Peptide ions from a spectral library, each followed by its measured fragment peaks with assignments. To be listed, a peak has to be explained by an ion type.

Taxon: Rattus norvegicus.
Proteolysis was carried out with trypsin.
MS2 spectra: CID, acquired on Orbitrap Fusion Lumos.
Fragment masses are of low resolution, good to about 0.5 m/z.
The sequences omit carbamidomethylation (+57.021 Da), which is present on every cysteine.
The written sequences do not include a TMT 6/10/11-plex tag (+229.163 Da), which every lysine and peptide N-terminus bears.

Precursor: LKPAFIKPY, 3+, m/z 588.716
279.08	89	y2
315.25	42	a1
343.22	61	b1
350.78	300	b2^2
434.73	108	b4^2
496.07	999	b7^3
508.34	227	b5^2
564.98	182	b6^2
582.71	152	p-H2O^3
618.33	44	y3-H2O
636.35	100	y3
637.47	47	y3 isotope
700.52	51	b2
711.59	179	y8^2
743.46	258	b7^2
749.40	70	y4
896.43	80	y5
1064.61	168	y7
1065.59	57	y7 isotope
Match confidence: very strong

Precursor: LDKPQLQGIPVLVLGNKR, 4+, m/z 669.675
408.45	134	b3^2
458.26	357	b2
520.73	190	b5^2
577.50	158	b6^2
612.99	521	y9^2
641.48	313	b7^2
686.42	112	y4-NH3
697.82	196	y11^2
726.41	432	b9^2
740.20	999	y16^3
762.22	465	y12^2
778.56	160	y17^3
787.51	90	a3
818.66	215	y13^2
930.94	304	b13^2 or y15^2
1224.85	100	y9
Match confidence: very strong

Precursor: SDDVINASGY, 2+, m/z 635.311
182.14	28	y1
239.09	91	y2
326.16	200	y3
397.17	84	y4
511.23	277	y5
519.33	27	a3
547.21	23	b3
624.27	79	y6
626.38	999	p-H2O^2
646.24	103	b4
759.44	421	b5
873.47	198	b6
944.51	561	b7
1014.51	35	b8-NH3
1031.52	275	b8
1088.54	122	b9
Match confidence: very strong